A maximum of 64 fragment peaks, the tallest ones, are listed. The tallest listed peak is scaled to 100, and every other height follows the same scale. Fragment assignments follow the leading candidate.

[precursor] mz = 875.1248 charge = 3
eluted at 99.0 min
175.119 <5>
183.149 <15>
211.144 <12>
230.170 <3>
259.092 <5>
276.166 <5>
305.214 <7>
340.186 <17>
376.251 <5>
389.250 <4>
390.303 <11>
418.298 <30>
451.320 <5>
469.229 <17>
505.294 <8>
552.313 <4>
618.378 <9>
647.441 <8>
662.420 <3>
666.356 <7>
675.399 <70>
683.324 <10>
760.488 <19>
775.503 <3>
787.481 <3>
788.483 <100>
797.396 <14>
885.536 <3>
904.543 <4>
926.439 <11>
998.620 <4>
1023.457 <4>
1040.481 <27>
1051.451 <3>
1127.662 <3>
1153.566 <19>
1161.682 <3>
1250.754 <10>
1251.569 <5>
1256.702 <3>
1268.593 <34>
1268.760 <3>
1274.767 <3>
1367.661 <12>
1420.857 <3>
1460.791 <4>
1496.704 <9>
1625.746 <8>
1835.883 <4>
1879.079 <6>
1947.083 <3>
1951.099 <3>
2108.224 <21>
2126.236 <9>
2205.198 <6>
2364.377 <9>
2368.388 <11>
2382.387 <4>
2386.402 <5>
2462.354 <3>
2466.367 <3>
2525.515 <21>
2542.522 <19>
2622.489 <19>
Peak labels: 175.119 = y1+, 183.149 = internal IP-CO, 211.144 = internal IP, 259.092 = internal EE, 276.166 = y2+, 305.214 = whole tag, 340.186 = internal PLE, 376.251 = b1+, 389.250 = y3+, 469.229 = internal PLEE, 505.294 = b2+, 552.313 = y4+, 618.378 = b3+, 666.356 = y5+, 675.399 = b4+, 683.324 = internal PLEEVD, 760.488 = a5+, 788.483 = b5+, 797.396 = y6+, 885.536 = b6+, 926.439 = y7+, 998.620 = b7+, 1023.457 = y8-NH3+, 1040.481 = y8+, 1127.662 = b8+, 1153.566 = y9+, 1251.569 = y10-NH3+, 1256.702 = b9+, 1268.593 = y10+, 1367.661 = y11+, 1496.704 = y12+, 1625.746 = y13+, 1835.883 = y15+
Hits:
* [TMTpro]-AELGIPLEEVDLNEMNYLTR - confident
Chemical formula: C109[13C]7H188N26[15N]2O38S | Precursor mass error: -0.4 ppm | Intensity explained: 67% | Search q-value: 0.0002 | From protein: Isopentenyl-diphosphate Delta-isomerase 1 (Idi1, O35760) | Protein's organism: Rattus norvegicus | Measured neutral mass: 2622.353 Da | Stretches of unproven order: none

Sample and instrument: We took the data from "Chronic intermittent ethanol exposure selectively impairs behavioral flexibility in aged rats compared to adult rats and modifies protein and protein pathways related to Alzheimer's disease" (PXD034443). Sample species: Rattus norvegicus. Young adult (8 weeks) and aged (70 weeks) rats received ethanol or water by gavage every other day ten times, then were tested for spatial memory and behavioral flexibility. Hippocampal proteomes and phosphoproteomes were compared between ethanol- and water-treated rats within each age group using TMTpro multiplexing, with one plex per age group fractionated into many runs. Sample conditions: material: hippocampus; time: aged (70 weeks old at start); tmt mix: ethanol gavage and water gavage rats; fraction: 20. The protease here was trypsin. Recorded on Q Exactive HF.